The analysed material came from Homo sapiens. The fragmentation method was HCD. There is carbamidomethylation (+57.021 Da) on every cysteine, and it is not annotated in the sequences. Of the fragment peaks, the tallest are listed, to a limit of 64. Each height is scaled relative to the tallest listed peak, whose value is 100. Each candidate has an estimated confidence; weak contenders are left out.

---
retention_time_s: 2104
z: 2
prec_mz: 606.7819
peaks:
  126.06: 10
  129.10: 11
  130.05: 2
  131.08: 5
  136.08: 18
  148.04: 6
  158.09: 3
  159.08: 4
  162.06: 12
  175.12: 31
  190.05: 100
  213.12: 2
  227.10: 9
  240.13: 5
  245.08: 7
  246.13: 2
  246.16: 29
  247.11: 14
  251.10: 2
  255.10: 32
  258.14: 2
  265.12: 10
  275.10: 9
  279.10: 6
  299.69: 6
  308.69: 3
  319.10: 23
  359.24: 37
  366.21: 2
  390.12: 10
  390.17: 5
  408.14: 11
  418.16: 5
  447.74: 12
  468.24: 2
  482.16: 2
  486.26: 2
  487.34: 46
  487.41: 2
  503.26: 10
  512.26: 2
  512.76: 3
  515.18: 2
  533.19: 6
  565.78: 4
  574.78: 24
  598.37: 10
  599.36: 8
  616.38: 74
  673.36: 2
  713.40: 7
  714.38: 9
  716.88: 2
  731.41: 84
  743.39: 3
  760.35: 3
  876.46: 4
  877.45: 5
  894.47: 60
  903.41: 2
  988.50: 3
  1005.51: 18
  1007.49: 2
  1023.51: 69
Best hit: [Acetyl]-M[Oxidation]EYDEKLAR 99%
Mass error: +0.0 ppm | Matched intensity: 86% | Cleavages seen: 8 of 8 | Source protein: Differentially expressed in FDCP 8 homolog (DEF8, Q6ZN54) | Protein's organism: Homo sapiens
Ions assigned: 175.12: y1, 246.16: y2, 359.24: y3, 487.34: y4, 616.38: y5, 308.69: y5(2+), 731.41: y6, 366.21: y6(2+), 894.47: y7, 447.74: y7(2+), 1023.51: y8, 512.26: y8(2+), 190.05: b1, 319.10: b2, 482.16: b3, 158.09: y1-NH3, 598.37: y5-H2O, 599.36: y5-NH3, 299.69: y5-H2O(2+), 713.40: y6-H2O, 714.38: y6-NH3, 876.46: y7-H2O, 1005.51: y8-H2O, 503.26: y8-H2O(2+), 255.10: b2-CH4SO, 418.16: b3-CH4SO, 533.19: b4-CH4SO, 903.41: b7-CH4SO, 162.06: a1, 574.78: p-CH4SO(2+), 240.13: int EK-H2O, 245.08: int DE, 251.10: int YD-CO, 258.14: int EK, 279.10: int YD, 408.14: int EYD, 486.26: int DEKL, 136.08: Y immonium